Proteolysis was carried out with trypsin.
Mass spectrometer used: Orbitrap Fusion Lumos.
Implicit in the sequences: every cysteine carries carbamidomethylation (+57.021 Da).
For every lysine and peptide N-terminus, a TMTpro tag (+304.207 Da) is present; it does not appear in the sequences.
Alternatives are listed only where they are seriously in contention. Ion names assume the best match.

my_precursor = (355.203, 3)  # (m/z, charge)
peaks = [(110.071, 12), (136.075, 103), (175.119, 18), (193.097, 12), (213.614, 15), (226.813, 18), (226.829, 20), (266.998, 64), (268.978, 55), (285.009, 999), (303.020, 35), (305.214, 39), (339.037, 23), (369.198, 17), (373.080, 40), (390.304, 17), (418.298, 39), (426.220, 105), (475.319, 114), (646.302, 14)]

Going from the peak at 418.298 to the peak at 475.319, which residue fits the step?
Subtraction gives 57.021, which matches the residue mass of glycine (G) (57.021).

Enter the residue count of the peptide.
The peptide is 7 residues long.

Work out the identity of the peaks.
175.119 y1; 369.198 y3; 426.220 y4; 213.614 y4(2+); 646.302 y6; 418.298 b1; 475.319 b2; 390.304 a1; 110.071 imm. H; 136.075 imm. Y; 305.214 intact tag

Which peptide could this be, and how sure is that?
LGYGGHR
P(correct): 99%